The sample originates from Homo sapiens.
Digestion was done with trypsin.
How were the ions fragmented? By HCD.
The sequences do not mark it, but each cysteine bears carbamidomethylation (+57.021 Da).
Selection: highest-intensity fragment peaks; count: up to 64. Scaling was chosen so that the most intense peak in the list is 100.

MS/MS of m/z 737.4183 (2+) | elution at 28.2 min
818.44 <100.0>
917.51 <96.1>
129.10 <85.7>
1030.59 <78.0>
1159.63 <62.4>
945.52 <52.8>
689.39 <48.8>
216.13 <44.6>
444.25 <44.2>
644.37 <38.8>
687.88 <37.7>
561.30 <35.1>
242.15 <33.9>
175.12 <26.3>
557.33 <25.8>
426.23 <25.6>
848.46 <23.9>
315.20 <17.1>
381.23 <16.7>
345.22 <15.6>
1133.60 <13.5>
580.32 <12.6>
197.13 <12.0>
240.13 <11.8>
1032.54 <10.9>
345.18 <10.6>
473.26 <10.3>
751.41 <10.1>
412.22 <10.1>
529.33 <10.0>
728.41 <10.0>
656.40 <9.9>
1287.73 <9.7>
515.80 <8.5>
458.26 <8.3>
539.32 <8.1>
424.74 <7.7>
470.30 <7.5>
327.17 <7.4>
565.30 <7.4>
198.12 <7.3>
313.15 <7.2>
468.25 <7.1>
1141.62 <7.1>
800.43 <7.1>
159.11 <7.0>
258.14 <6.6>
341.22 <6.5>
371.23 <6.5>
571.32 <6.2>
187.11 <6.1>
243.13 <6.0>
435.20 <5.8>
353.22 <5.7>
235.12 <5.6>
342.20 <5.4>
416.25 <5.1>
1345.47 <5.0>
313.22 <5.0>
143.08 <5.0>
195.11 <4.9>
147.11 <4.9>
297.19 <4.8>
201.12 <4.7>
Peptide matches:
1) VSKELVEKSEAVR	99%
PTMs: none; Calculated mass: 1472.8199 Da; Precursor mass error: +1.5 ppm; Explained intensity: 71%; Backbone bonds with an ion: 10 of 12; Precursor neutral mass: 1472.822 Da; Residues whose order the peaks leave open: S9-E10, A11-V12
Matched peaks:
y7: 818.44
y8: 917.51
y9: 1030.59
y10: 1159.63
y6: 689.39
internal-SK: 216.13
b4: 444.25
y11++: 644.37
y12++: 687.88
y5: 561.30
y1: 175.12
b5: 557.33
b4-H2O: 426.23
b3: 315.20
y3: 345.22
y10++: 580.32
internal-KE-H2O: 240.13
internal-SKE: 345.18
a5: 529.33
precursor-H2O++: 728.41
b6: 656.40
y11: 1287.73
y9++: 515.80
internal-SKEL: 458.26
b5-H2O: 539.32
internal-KELV: 470.30
internal-SKE-H2O: 327.17
internal-SK-H2O: 198.12
y10-H2O: 1141.62
y7-H2O: 800.43
a2: 159.11
internal-KE: 258.14
internal-KEL: 371.23
y10-H2O++: 571.32
b2: 187.11
internal-EL: 243.13
internal-KEL-H2O: 353.22
internal-ELV: 342.20
a4: 416.25
b3-H2O: 297.19
Apparently also in the isolation window: AAVVTSPPPTTAPHK (2+, m/z 737.41): b2 143.08, y1 147.11, b3 242.15, b4 341.22, y3 381.23, y7 751.41, y8 848.46, y9 945.52, y11 1133.60